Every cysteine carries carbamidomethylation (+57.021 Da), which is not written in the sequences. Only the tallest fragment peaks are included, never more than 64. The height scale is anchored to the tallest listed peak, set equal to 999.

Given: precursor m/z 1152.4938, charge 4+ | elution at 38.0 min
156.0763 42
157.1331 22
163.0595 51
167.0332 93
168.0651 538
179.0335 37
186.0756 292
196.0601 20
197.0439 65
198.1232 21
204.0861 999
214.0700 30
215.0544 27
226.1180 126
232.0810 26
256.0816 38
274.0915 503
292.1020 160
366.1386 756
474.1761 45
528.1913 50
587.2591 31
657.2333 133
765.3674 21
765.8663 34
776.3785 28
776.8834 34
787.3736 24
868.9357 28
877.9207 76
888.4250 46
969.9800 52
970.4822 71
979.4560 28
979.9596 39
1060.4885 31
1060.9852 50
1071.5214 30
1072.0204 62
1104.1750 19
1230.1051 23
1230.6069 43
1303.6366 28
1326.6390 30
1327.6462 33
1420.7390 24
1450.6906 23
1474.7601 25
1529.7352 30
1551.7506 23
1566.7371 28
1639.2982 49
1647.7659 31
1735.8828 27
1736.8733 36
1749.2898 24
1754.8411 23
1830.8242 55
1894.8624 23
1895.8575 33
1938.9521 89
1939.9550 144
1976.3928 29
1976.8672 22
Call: none found
Measured neutral mass: 4605.946 Da

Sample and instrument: The proteins underwent trypsin digestion. The fragments were produced by HCD.